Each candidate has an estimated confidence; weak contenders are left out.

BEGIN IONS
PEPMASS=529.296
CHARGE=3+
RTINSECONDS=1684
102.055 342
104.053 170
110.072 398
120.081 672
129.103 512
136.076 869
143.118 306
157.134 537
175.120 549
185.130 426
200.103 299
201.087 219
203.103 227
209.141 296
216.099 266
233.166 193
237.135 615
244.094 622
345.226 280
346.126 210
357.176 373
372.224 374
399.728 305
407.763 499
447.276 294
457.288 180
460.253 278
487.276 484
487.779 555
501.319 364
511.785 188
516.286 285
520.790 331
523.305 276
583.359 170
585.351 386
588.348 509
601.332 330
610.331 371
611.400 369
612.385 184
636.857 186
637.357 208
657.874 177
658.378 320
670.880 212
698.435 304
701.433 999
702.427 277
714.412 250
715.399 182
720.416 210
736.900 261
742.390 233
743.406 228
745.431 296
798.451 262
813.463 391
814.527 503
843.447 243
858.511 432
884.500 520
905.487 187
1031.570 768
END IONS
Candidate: LAEAGIFADIQGRPK
Conf.: 0.99
Mods: none | Molecular formula: C71H116N20O21 | Calculated mass: 1584.8624 Da | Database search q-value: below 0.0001 | Measured neutral mass: 1584.866 Da | Order not fixed by the main ion series: A4-I6, G12-K15
Ion assignments: imm(E) (102.06), imm(F) (120.08), y1-H2O (129.10), a2 (157.13), b2 (185.13), y4 (457.29), y9^2 (516.29), y5 (585.35), y12^2 (636.86), y12^2 M+1 (637.36), y6 (698.44), y14^2 (736.90), y7 (813.46), y8 (884.50), y9 (1031.57)

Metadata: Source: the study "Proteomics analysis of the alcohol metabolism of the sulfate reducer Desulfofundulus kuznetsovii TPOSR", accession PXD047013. The sample was taken from Desulfofundulus sp. TPOSR. Sample details: strain: TPOSR (DSM 110707); genome: GCF_011393055.1; material: cells; treatment: lactate (20 mM) as electron donor; time: mid-exponential phase. Proteins were cut into peptides with trypsin. For these measurements the instrument was Orbitrap Exploris 480 and fragmentation was done by HCD.